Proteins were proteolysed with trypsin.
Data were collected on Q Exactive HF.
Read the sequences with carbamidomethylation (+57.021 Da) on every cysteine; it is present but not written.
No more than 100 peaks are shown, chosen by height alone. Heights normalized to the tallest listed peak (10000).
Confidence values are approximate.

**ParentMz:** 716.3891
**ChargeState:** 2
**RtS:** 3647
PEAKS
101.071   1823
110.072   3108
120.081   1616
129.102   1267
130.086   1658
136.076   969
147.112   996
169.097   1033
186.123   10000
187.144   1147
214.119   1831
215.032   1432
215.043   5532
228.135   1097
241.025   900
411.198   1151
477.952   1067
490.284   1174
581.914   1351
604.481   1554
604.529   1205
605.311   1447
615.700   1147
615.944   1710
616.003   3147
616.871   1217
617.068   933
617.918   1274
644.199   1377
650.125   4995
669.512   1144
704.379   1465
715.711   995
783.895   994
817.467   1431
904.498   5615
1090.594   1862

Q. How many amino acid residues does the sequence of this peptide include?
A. A total of 13 residues.

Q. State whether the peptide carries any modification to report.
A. No reportable modification.

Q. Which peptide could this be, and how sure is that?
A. NVQSVSIVDTELK (confidence 99%)

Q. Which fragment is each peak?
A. 147.112 -> y(1); 490.284 -> y(4); 605.311 -> y(5); 704.379 -> y(6); 817.467 -> y(7); 904.498 -> y(8); 1090.594 -> y(10); 214.119 -> b(2); 129.102 -> y(1)-H2O; 130.086 -> y(1)-NH3; 411.198 -> b(4)-H2O; 186.123 -> a(2); 101.071 -> immonium Q

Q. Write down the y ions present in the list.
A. y1, y4, y5, y6, y7, y8 and y10.

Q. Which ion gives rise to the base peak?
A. m/z 186.123: a(2), the first 2 residues (NV), charge 1+, minus CO.

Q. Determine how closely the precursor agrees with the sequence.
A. The expected m/z is 716.3881, making the error +1.4 ppm.

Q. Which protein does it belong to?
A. Pachytene checkpoint protein 2 homolog (Trip13, Q3UA06), residues 69 to 81.